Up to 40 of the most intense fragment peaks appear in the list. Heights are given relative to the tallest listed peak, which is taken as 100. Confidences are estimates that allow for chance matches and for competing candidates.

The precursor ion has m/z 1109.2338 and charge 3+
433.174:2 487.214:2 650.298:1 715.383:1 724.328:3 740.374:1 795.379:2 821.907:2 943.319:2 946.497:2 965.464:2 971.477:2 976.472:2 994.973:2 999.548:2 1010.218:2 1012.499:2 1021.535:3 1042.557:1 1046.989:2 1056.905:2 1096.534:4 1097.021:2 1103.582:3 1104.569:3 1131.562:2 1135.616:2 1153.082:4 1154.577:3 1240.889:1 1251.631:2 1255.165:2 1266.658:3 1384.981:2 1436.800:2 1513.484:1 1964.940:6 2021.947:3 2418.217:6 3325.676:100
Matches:
1. AMETVLSSHIHDLDKDTAGAVILLATSEMTR [90%]
Mods: none
Chemical formula: C141H237N39O49S2
Theoretical neutral mass: 3324.6694 Da
Precursor error: +3.1 ppm
Bonds covered: 10 of 30
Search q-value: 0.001
Protein: Maestro heat-like repeat-containing protein family member 1 (Mroh1, E0CZ22)
Residues: 68-98
Neutral mass: 3324.680 Da
Matched peaks: 433.17 b4 | 724.33 y6 | 795.38 y7 | 946.50 y18++ | 1021.54 y9 | 1046.99 b20++ | 1096.53 b21++ | 1153.08 b22++ | 1964.94 b18 | 2021.95 b19 | 2418.22 b23 | 3325.68 parent

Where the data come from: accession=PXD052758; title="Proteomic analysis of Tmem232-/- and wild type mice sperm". The sample was sourced from Mus musculus. Sample conditions: material: sperm from caudal epididymis; time: 8 weeks old; multiplexed genotypes: Tmem232 knockout and wild type. Proteolysis was carried out with trypsin. Acquisition was done on timsTOF Pro. Fragment peaks have been charge-reduced to 1+ wherever their charge could be determined.